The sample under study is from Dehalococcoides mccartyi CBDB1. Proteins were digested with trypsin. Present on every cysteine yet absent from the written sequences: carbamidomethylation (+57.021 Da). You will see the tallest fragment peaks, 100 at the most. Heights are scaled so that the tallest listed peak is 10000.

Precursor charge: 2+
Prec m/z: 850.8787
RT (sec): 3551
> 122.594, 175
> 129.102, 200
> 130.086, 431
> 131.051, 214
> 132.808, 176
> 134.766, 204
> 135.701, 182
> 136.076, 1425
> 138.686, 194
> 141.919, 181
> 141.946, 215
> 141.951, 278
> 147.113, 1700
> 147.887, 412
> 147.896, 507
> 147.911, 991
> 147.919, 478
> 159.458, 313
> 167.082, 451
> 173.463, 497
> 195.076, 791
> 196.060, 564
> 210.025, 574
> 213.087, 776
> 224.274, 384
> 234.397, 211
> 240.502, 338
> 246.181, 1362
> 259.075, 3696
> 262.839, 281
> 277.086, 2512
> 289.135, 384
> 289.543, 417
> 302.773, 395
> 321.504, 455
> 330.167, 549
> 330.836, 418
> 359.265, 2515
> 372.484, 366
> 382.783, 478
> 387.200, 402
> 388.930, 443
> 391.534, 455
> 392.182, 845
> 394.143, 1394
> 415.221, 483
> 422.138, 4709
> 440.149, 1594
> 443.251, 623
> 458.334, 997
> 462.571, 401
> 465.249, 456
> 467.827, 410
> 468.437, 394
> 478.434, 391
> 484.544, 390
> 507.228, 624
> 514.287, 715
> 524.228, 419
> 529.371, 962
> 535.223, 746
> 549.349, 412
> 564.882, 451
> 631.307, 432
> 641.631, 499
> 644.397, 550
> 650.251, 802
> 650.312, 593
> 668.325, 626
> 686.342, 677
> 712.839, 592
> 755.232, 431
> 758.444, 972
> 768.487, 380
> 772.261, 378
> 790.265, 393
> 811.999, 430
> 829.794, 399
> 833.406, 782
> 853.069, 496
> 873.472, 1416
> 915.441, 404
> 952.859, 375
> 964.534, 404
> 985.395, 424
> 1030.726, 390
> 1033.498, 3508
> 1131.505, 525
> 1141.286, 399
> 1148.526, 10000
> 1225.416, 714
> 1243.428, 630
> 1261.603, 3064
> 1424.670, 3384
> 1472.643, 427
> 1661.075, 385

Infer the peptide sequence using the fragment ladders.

The 2+ precursor at m/z 850.8787 corresponds to a neutral mass of 1699.743 Da.

y series, read from the C-terminus, starting from water plus a proton (19.018):
y1 147.113: +128.095 = K
y2 246.181: +99.068 = V
y3 359.265: +113.084 = L/I
y4 458.334: +99.069 = V
y5 529.371: +71.037 = A
y6 644.397: +115.026 = D
y7 758.444: +114.047 = N
y8 873.472: +115.028 = D
y9 1033.498: +160.026 = C(+57.02)
y10 1148.526: +115.028 = D
y11 1261.603: +113.077 = L/I
y12 1424.670: +163.067 = Y
Delta (MH+ - last y): 276.08 = a gap that fits E + M(+15.99) (order open)

From the N-terminus, the b series, with one proton (1.007) as its origin:
b2 277.086: +276.079 = a gap that fits E + M(+15.99) (order open)
b3 440.149: +163.063 = Y
b(n) 1243.428: +803.279 = a gap (residues unknown)

These steps get as far as <276.079>YLDCDNDAVLVK, leaving the gaps open. L is written for L/I.

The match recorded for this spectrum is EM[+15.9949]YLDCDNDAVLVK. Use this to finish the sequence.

Gap 276.079 -> EM[+15.9949] (276.078)
The whole peptide comes to 1699.743 Da, against 1699.743 measured.

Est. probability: 99%
Ions assigned:
| m/z | ion |
|---|---|
| 1148.526 | y10 |
| 422.138 | b3-H2O |
| 259.075 | b2-H2O |
| 1033.498 | y9 |
| 1424.670 | y12 |
| 1261.603 | y11 |
| 359.265 | y3 |
| 277.086 | b2 |
| 147.113 | y1 |
| 440.149 | b3 |
| 136.076 | imm(Y) |
| 873.472 | y8 |
| 246.181 | y2 |
| 458.334 | y4 |
| 758.444 | y7 |
| 529.371 | y5 |
| 392.182 | int YLD |
| 650.251 | b5-H2O |
| 213.087 | b2-CH4SO |
| 535.223 | b4-H2O |
| 1225.416 | b10-H2O |
| 1243.428 | b10 |
| 712.839 | y12++ |
| 644.397 | y6 |
| 1131.505 | y10-NH3 |
| 631.307 | y11++ |
| 130.086 | y1-NH3 |
| 129.102 | y1-H2O |